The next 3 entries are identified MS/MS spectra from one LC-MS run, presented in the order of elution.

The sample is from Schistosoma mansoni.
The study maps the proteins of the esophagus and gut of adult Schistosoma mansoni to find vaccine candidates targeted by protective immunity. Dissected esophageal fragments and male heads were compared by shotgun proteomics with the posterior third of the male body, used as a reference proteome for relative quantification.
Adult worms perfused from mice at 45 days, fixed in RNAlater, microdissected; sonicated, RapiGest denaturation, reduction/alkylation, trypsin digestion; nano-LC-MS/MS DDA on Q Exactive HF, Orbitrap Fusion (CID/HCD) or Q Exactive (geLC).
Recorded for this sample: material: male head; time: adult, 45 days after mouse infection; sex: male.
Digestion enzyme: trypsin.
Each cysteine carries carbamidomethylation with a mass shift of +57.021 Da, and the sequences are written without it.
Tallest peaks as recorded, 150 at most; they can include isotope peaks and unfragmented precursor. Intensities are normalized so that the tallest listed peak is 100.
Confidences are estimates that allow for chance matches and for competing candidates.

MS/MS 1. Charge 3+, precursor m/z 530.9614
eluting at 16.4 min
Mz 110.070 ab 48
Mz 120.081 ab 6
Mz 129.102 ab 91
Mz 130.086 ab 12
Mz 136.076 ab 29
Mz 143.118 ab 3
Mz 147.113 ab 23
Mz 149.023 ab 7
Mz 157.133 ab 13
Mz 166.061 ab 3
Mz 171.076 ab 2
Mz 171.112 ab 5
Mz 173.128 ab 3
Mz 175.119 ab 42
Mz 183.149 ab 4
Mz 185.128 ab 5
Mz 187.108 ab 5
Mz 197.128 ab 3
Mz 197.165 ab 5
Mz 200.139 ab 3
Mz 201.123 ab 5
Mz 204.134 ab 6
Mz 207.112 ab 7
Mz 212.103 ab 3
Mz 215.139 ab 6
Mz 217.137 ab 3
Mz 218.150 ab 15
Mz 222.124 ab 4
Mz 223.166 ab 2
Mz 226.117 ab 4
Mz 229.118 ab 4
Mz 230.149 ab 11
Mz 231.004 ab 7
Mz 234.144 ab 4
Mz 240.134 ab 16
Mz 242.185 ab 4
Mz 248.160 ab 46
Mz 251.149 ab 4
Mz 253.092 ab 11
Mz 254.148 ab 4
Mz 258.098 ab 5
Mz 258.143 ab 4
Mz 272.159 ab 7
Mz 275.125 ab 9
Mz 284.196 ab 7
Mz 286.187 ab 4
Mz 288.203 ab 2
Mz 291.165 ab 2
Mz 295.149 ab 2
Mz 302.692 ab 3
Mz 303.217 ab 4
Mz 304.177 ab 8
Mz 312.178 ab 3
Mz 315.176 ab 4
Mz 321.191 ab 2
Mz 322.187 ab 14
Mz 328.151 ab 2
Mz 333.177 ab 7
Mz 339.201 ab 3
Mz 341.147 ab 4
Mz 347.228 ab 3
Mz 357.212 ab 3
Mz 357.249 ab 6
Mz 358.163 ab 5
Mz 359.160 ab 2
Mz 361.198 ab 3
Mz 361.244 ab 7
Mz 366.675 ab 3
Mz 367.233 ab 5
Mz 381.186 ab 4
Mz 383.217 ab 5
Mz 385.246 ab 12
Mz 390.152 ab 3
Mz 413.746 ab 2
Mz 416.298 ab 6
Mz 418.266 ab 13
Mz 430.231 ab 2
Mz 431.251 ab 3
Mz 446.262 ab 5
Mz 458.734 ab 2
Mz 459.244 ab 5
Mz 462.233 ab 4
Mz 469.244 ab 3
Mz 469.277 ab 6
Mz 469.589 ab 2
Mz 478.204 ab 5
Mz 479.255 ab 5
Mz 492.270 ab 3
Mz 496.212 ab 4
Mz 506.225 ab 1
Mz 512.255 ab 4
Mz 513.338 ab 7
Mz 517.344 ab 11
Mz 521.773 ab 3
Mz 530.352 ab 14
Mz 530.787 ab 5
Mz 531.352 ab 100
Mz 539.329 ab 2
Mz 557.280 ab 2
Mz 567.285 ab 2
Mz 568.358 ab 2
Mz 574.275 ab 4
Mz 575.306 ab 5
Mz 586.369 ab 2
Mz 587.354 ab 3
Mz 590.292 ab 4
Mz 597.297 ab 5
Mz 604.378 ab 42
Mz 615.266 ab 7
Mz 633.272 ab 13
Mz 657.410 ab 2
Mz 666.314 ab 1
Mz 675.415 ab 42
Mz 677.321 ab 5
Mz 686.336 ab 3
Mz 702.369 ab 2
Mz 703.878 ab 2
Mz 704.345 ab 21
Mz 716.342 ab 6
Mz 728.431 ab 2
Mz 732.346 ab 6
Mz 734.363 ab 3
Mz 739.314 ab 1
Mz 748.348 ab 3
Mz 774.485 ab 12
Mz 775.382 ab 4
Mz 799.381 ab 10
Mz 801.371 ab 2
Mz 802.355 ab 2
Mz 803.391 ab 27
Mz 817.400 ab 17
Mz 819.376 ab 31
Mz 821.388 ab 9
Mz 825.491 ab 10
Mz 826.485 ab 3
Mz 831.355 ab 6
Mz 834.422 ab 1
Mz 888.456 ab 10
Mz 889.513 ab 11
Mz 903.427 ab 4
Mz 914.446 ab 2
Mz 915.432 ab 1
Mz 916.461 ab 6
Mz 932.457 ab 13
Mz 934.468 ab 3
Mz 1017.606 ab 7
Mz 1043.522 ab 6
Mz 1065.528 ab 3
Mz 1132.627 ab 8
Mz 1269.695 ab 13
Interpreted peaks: 175.119 = y1+ +R, 303.217 = y2+ +K, 416.298 = y3+ +L, 517.344 = y4+ +T, 604.378 = y5+ +S, 302.692 = y5++, 675.415 = y6+ +A, 774.485 = y7+ +V, 889.513 = y8+ +D, 1017.606 = y9+ +K, 1132.627 = y10+ +D, 1269.695 = y11+ +H, 703.878 = y12++ +H, 469.589 = y12+++, 185.128 = b2+ +AL, 322.187 = b3+ +H, 459.244 = b4+ +H, 574.275 = b5+ +D, 702.369 = b6+ +K, 817.400 = b7+ +D, 916.461 = b8+ +V, 458.734 = b8++, 286.187 = y2-NH3+, 200.139 = y3-NH3++, 586.369 = y5-H2O+, 587.354 = y5-NH3+, 657.410 = y6-H2O+, 304.177 = b3-H2O+, 799.381 = b7-H2O+, 157.133 = a2+, 431.251 = a4+, 240.134 = internal VAS-H2O, 258.143 = internal VAS, 381.186 = internal HDK, 390.152 = internal HHD, 496.212 = internal HDKD, 110.070 = imm. H
Peptide: ALHHDKDVASTLKR
Match probability: 99%
Calculated mass: 1589.8638 Da | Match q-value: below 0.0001

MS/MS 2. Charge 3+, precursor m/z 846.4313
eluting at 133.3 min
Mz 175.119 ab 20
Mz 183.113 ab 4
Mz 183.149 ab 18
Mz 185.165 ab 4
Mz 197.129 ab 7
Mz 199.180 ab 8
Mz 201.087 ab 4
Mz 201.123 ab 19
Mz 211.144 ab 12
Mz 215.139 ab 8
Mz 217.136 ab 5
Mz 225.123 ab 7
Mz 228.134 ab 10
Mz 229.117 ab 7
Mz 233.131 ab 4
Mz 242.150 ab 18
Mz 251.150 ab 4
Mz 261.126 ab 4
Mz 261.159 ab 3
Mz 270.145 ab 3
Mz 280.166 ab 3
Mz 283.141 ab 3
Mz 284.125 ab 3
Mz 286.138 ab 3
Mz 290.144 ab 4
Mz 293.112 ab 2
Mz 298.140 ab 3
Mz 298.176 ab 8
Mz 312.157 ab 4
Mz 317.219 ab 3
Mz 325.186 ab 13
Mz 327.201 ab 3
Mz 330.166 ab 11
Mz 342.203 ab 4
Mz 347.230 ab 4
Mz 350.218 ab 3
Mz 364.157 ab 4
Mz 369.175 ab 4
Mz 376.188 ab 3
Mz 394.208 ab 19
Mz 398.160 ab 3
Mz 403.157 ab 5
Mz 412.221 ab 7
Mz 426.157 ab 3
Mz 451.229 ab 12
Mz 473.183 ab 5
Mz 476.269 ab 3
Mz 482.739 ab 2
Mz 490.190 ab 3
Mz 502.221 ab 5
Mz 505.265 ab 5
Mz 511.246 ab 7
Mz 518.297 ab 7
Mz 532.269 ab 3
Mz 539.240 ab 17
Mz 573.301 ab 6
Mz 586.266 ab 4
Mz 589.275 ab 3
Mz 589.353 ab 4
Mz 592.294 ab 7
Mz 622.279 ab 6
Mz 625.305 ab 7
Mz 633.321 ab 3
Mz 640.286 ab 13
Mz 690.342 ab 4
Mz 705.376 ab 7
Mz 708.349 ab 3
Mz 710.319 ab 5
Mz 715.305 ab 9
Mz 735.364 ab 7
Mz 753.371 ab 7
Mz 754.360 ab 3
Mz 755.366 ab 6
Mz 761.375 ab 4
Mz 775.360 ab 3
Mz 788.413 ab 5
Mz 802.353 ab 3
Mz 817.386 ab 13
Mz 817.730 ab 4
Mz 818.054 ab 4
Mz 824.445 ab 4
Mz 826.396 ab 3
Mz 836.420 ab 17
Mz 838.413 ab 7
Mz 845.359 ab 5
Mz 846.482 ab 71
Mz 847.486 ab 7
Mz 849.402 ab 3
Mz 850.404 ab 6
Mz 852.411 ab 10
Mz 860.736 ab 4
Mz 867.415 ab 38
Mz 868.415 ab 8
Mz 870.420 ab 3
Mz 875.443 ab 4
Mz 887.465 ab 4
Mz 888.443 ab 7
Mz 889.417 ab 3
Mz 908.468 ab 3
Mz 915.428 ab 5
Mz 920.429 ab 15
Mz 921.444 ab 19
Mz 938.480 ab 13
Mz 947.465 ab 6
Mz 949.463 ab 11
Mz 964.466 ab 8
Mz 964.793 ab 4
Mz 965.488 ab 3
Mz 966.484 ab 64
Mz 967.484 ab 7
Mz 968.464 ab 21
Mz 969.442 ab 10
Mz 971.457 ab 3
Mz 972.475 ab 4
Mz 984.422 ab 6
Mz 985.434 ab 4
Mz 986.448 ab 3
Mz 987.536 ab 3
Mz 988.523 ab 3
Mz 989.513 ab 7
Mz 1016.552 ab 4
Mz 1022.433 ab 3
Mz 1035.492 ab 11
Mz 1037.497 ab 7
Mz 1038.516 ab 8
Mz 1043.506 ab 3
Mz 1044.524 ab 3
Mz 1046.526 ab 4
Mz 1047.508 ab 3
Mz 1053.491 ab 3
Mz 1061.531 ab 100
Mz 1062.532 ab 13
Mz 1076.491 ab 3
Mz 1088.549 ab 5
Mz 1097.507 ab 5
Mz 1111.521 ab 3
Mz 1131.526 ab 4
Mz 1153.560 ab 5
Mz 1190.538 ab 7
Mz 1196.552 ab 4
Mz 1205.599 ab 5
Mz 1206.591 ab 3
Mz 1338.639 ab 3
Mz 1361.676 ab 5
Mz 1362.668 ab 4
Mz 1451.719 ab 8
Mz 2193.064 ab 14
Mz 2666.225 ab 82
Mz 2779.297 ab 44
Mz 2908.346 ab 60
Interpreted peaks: 347.230 = y3+ +SLK, 476.269 = y4+ +E, 589.353 = y5+ +L, 836.420 = y7+ +SC, 482.739 = y8++ +Q, 1061.531 = y9+ +P, 1361.676 = y12+ +NSV, 426.157 = b4+, 539.240 = b5+ +L, 640.286 = b6+ +T, 753.371 = b7+ +L, 867.415 = b8+ +N, 966.484 = b9+ +V, 532.269 = b10++ +P, 622.279 = b6-H2O+, 735.364 = b7-H2O+, 849.402 = b8-H2O+, 949.463 = b9-NH3+, 398.160 = a4+, 511.246 = a5+, 312.157 = internal LES-H2O, 325.186 = internal PIN, 327.201 = internal LNV, 330.166 = internal LES, 412.221 = internal PINS, 473.183 = internal PQSC, 586.266 = internal PQSCL, 715.305 = internal PQSCLE, 868.415 = b8+ iso1, 967.484 = b9+ iso1, 1062.532 = y9+ iso1, 1362.668 = y12+ iso1
Peptide: AGCHLTLNVPINSVPQSCLESLK
Match probability: 99%
Calculated mass: 2536.2778 Da | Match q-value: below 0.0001
Probably co-isolated: LQLDSVEDAEYIVAK (2+, m/z 846.94): 242.150 = b2+, 317.219 = y3+, 908.468 = y8+, 1338.639 = y12+, 1451.719 = y13+

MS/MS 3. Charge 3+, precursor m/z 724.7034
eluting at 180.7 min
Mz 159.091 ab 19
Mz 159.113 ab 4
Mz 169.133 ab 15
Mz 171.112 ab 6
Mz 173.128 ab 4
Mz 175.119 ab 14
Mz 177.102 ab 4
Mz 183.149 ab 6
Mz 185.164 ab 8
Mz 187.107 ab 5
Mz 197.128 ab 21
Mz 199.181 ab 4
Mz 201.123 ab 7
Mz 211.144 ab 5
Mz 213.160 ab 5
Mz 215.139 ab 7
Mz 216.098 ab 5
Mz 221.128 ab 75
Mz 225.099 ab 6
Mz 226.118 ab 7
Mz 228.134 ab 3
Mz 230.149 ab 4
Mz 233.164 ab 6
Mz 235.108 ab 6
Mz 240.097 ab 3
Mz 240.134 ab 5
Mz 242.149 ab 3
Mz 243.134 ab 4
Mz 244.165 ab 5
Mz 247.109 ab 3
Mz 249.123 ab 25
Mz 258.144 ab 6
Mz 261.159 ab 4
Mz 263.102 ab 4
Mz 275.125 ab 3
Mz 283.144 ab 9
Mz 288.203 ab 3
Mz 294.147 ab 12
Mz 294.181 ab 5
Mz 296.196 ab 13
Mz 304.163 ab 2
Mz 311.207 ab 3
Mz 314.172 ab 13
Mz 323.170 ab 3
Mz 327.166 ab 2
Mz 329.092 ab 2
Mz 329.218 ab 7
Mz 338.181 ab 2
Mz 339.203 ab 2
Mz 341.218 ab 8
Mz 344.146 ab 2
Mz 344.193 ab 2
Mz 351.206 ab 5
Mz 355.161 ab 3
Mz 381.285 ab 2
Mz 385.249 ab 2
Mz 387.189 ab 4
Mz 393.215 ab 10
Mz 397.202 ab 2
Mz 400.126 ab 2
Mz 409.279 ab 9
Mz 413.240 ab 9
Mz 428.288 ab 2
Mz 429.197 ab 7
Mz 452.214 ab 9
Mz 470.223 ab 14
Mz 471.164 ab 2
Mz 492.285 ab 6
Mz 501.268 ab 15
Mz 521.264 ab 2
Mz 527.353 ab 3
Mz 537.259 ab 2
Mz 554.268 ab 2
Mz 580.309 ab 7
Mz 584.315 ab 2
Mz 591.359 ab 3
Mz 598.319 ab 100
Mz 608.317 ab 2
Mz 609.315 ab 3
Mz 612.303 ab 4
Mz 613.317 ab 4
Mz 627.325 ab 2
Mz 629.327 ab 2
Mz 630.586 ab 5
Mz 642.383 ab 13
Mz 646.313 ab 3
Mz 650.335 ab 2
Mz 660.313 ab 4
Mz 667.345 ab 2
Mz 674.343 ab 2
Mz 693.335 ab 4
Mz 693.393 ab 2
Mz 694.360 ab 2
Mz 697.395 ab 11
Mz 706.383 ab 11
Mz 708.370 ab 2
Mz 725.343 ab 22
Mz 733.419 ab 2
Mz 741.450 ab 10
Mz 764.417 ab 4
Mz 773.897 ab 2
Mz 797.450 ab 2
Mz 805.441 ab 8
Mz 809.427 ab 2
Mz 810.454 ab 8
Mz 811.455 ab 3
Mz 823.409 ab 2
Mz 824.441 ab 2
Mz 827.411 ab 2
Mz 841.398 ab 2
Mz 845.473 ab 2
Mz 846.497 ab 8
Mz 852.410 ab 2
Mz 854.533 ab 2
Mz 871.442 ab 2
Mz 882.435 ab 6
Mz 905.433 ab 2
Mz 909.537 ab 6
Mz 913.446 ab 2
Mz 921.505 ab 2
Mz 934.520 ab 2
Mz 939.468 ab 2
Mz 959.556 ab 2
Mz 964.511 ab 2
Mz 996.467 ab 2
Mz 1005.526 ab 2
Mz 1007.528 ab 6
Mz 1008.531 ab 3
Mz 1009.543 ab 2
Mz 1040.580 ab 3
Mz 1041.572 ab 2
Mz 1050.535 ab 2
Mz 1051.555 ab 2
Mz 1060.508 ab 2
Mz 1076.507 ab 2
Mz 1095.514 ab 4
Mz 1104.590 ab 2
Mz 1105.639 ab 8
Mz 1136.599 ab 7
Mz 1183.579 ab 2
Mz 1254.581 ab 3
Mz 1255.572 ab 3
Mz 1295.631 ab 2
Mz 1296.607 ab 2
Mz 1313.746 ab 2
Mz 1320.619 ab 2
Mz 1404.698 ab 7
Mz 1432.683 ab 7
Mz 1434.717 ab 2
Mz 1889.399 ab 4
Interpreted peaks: 294.147 = y2+ +M(+15.99)K, 393.215 = y3+ +V, 492.285 = y4+ +V, 591.359 = y5+ +V, 706.383 = y6+ +D, 805.441 = y7+ +V, 1104.590 = y10+ +GEI, 667.345 = b5+, 882.435 = b7+ +SQ, 1254.581 = b10+ +WGE, 230.149 = y2-CH4SO+, 428.288 = y4-CH4SO+, 527.353 = y5-CH4SO+, 642.383 = y6-CH4SO+, 741.450 = y7-CH4SO+, 854.533 = y8-CH4SO+, 339.203 = b3-H2O+, 554.268 = b9-H2O++, 329.218 = a3+, 159.091 = imm. W
Peptide: LKDFYSQWGEIVDVVVM(+15.99)K
Match probability: 90%
Calculated mass: 2171.0973 Da | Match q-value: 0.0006